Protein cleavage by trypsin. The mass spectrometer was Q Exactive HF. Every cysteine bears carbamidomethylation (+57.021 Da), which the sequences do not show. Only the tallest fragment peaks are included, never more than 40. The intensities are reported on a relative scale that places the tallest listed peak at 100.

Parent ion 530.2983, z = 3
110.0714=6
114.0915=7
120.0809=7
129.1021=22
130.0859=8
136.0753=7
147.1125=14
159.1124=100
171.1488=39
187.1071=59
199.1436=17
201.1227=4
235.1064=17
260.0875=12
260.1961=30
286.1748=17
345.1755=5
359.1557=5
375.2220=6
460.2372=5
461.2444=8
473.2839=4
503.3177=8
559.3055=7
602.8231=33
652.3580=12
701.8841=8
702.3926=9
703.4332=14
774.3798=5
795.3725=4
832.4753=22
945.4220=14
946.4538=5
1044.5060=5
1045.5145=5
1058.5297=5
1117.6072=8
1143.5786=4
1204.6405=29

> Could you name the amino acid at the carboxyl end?
K, lysine.

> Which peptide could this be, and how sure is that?
SVVVSGDIESIKDLK
Match probability: 99%

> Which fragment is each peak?
129.1021 (y1-H2O), 130.0859 (y1-NH3), 147.1125 (y1), 159.1124 (a2), 171.1488 (int(VV-CO)), 187.1071 (b2), 199.1436 (int(VV)), 201.1227 (int(SI)), 260.0875 (int(SGD)), 260.1961 (y2), 286.1748 (b3), 359.1557 (int(VSGD)), 375.2220 (y3), 473.2839 (y8++), 503.3177 (y4), 559.3055 (y10++), 602.8231 (y11++), 652.3580 (y12++), 703.4332 (y6), 832.4753 (y7), 1117.6072 (y10), 1204.6405 (y11)

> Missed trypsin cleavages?
1 (after K12).

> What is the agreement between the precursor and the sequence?
Compared with the calculated m/z (530.2979), the error amounts to +0.7 ppm.

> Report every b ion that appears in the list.
b2 and b3.

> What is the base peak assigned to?
Identity of m/z 159.1124: a2 - the first 2 residues (SV), charge 1+, minus CO.